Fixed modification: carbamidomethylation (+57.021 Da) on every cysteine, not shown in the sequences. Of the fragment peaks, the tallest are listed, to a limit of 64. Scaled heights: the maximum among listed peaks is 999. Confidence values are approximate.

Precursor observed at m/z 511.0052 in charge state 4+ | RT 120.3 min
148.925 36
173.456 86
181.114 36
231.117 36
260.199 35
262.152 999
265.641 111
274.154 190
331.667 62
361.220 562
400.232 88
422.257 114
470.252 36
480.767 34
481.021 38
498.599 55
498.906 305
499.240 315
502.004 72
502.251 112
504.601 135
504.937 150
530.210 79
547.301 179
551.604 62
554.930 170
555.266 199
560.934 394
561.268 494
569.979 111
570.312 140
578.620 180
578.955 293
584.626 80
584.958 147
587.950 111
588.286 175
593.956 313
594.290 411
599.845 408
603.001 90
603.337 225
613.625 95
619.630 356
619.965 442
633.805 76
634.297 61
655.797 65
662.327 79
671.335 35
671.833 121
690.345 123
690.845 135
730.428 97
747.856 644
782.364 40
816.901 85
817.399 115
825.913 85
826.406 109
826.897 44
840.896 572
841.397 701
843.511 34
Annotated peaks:
- y2 +SR, 262.152
- y3 +V, 361.220
- y3++, 181.114
- y4 +W, 547.301
- y4++, 274.154
- y5 +D, 662.327
- y5++, 331.667
- y12+++, 504.601
- y15+++ +DDD, 619.630
- b5, 530.210
- b11++, 633.805
- b12++ +L, 690.345
- b13++ +D, 747.856
- b13+++, 498.906
- b14++ +W, 840.896
- b14+++, 560.934
- b15+++ +V, 593.956
- y4-NH3++, 265.641
- b7-NH3, 782.364
- b13+++ M+1, 499.240
- y12+++ M+1, 504.937
- b14+++ M+1, 561.268
- b15+++ M+1, 594.290
- y15+++ M+1, 619.965
- b12++ M+1, 690.845
- b14++ M+1, 841.397
Ranked matches:
  ALDDDIRHQMALDWVSR, probability 0.90
PTMs: none | Chemical formula: C87H137N27O28S | Matched intensity: 66% | Backbone bonds with an ion: 7 of 16 | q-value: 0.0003 | Taxon: Mus musculus

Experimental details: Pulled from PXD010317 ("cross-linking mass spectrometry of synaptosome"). Species sampled: Mus musculus. The sample: run type: fraction series; strain: C57BL/6; material: cerebellum; extract: synaptosome fraction; treatment: DSSO cross-linking; fraction: SCX fraction 19. The protein sample was treated with trypsin for digestion. How were the spectra acquired? On LTQ Orbitrap Elite, using CID.